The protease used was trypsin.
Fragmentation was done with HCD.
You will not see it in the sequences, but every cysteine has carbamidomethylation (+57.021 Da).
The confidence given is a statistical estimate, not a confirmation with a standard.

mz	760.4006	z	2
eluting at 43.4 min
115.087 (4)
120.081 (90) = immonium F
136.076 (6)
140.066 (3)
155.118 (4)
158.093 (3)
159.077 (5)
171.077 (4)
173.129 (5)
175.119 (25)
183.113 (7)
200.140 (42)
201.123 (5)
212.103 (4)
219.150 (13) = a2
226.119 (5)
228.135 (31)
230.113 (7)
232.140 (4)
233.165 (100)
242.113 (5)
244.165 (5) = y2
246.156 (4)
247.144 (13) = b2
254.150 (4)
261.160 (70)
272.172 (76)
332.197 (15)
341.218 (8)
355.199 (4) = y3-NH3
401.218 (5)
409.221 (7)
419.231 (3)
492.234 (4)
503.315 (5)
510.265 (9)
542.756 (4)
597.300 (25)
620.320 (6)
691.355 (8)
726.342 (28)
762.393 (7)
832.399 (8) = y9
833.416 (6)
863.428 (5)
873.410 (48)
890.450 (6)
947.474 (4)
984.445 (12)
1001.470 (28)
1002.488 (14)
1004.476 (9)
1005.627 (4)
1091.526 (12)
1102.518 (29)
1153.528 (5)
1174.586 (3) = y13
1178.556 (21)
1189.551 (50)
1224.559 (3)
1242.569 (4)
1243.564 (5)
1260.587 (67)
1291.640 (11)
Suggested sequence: VFVTAGLGGMSGAQPK (prob. 0.90)
Modified residues: none | Calculated monoisotopic mass: 1518.7864 Da | Mass error: +0.1 ppm | Matched intensity: 13% | Bond coverage: 4 of 15 | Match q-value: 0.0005 | Observed mass: 1518.787 Da | Residues whose order the peaks leave open: V1-F2, T4-L7, G8-Q14, P15-K16
Probably mixed in: FLASTQFESTYAR, charge 2, m/z 760.87; its peaks: y1 (175.119), y2 (246.156), b2 (261.160), b3 (332.197), y3 (409.221), b4 (419.231), y4 (510.265), y5 (597.300), y6 (726.342), y7 (873.410), y8 (1001.470), y9 (1102.518), y10 (1189.551), y11 (1260.587)